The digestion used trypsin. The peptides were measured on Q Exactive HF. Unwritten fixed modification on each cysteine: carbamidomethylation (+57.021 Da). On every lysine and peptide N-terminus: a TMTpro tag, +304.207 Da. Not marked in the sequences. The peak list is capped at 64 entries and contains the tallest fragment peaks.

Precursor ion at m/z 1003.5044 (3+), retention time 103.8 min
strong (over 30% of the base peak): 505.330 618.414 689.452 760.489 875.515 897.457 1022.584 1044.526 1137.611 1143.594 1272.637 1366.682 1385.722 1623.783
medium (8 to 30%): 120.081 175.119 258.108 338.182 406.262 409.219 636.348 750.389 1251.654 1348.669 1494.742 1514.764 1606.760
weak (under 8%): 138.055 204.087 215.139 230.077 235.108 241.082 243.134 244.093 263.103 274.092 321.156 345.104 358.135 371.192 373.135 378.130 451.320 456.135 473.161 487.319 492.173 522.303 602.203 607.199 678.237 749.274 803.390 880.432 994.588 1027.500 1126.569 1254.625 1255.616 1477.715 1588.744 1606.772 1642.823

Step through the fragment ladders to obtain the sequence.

The 3+ precursor ion, m/z 1003.5044, has neutral mass 3007.491 Da.

Reading from the C-terminal end, the y series starts at water plus a proton (19.018):
y1 175.119: +156.101 = R
y2 338.182: +163.063 = Y
y3 409.219: +71.037 = A
y4 522.303: +113.084 = L/I
y5 636.348: +114.045 = N
y6 750.389: +114.041 = N
y7 897.457: +147.068 = F
y8 1044.526: +147.069 = F
y9 1143.594: +99.068 = V
y10 1272.637: +129.043 = E
y11 1385.722: +113.085 = L/I
y12 1514.764: +129.042 = E
y13 1642.823: +128.059 = Q
Remaining mass between the last y ion and MH+: 1365.68 = residues not identified by this step

In the b series, reading runs from the N-terminus and begins at a proton (1.007):
b1 406.262: +405.255 = T with the terminal +304.21
b2 505.330: +99.068 = V
b3 618.414: +113.084 = L/I
b4 689.452: +71.038 = A
b5 760.489: +71.037 = A
b6 875.515: +115.026 = D
b7 1022.584: +147.069 = F
b8 1137.611: +115.027 = D
b9 1251.654: +114.043 = N
b10 1366.682: +115.028 = D
b11 1494.742: +128.060 = Q
b12 1623.783: +129.041 = E

The matching peptide is TVIAADFDNDQELEVFFNNIAYR; 3007.489 Da is its calculated mass. The steps do not tell L from I, so the letters chosen there are not shown by the ladders.

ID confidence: high, 99%
Peak assignments:
120.081 F immonium
175.119 y1
215.139 int(EL-CO)
230.077 int(DN)
235.108 int(AY)
243.134 int(EL)
244.093 int(DQ)
258.108 int(QE)
263.103 int(DF)
321.156 y2-NH3
338.182 y2
345.104 int(DND)
358.135 int(NDQ)
371.192 int(QEL)
373.135 int(DQE)
378.130 int(DFD)
406.262 b1
409.219 y3
473.161 int(DNDQ)
487.319 b2-H2O
492.173 int(DFDN)
505.330 b2
522.303 y4
618.414 b3
636.348 y5
689.452 b4
750.389 y6
760.489 b5
875.515 b6
880.432 y7-NH3
897.457 y7
994.588 a7
1022.584 b7
1027.500 y8-NH3
1044.526 y8
1126.569 y9-NH3
1137.611 b8
1143.594 y9
1251.654 b9
1254.625 y10-H2O
1255.616 y10-NH3
1272.637 y10
1348.669 b10-H2O
1366.682 b10
1385.722 y11
1477.715 b11-NH3
1494.742 b11
1514.764 y12
1606.760 b12-NH3
1623.783 b12
1642.823 y13